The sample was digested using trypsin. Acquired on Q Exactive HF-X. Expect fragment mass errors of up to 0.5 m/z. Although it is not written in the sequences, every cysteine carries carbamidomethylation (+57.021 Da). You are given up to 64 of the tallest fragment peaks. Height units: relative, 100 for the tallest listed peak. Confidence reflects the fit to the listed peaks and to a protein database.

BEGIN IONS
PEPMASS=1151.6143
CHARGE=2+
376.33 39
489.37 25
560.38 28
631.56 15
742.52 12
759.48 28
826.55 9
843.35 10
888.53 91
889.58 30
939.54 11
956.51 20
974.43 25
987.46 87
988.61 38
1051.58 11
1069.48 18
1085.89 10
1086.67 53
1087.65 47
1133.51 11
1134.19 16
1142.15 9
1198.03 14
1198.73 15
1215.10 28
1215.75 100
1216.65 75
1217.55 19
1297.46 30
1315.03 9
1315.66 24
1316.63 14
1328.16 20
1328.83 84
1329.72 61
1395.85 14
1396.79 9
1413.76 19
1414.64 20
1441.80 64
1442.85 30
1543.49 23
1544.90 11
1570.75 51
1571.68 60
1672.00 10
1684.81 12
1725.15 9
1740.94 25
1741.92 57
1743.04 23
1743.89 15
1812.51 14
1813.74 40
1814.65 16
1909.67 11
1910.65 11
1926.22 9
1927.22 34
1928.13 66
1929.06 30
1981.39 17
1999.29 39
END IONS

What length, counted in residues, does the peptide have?
Peptide length = 22 residues.

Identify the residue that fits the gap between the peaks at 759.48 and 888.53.
Gap of 129.05 observed, consistent with residue mass 129.04 for glutamate (E).

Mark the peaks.
y4 (376.33); y5 (489.37); y6 (560.38); y7 (631.56); y8-NH3 (742.52); y8 (759.48); b8-H2O (843.35); y9 (888.53); y9+i (889.58); b9-H2O (956.51); b9 (974.43); y10 (987.46); y10+i (988.61); y11 (1086.67); b11-H2O or y12-NH3 (1198.73); y12 (1215.75); b12 (1315.66); b12+i (1316.63); y13 (1328.83); y13+i (1329.72); y14 (1441.80); y14+i (1442.85); y15 (1570.75); y15+i (1571.68); b15 (1672.00); y17 (1740.94); b18 (1927.22)

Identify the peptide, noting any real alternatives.
MESTLGLEIIEVVEQAAIASAK [99%]

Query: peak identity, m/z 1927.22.
m/z 1927.22: b18, the first 18 residues (MESTLGLEIIEVVEQAAI), charge 1+.

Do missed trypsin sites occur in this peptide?
No missed sites.